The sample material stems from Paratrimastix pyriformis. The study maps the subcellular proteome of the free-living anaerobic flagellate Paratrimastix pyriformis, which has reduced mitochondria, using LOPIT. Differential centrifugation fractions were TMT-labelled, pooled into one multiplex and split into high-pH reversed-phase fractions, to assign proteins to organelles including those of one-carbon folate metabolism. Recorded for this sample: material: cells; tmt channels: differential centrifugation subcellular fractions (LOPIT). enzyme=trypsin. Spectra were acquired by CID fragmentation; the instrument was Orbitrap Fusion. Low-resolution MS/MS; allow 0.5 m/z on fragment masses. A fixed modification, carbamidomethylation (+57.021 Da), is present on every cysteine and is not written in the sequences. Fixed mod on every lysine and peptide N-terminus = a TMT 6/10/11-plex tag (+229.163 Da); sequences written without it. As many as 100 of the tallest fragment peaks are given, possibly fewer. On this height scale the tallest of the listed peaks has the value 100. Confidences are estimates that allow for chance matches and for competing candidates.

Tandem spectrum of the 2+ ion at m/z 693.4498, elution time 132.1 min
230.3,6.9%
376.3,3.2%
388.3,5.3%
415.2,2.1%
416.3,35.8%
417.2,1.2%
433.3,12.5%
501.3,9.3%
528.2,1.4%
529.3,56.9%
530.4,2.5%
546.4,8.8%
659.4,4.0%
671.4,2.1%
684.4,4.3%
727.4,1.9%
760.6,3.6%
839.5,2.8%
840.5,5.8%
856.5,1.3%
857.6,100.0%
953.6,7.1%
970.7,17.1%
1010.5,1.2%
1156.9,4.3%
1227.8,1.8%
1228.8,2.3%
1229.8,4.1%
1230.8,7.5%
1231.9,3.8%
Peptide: WIPTLIGK
Reliability: 0.99
Close rivals: none found
PTMs: only the fixed ones | Molecular formula: C62[13C]8H114N12[15N]2O14 | Monoisotopic mass: 1384.8848 Da | Cleavages seen: 7 of 7 | Neutral mass: 1384.885 Da
Peaks accounted for: 376.3 y1+; 388.3 a1+; 415.2 y2-H2O+; 416.3 b1+; 417.2 b1+ iso1; 433.3 y2+; 501.3 a2+; 529.3 b2+; 530.4 b2+ iso1; 546.4 y3+; 659.4 y4+; 684.4 precursor-H2O++; 727.4 b4+; 760.6 y5+; 839.5 y6-H2O+; 857.6 y6+; 970.7 y7+; 1010.5 b7+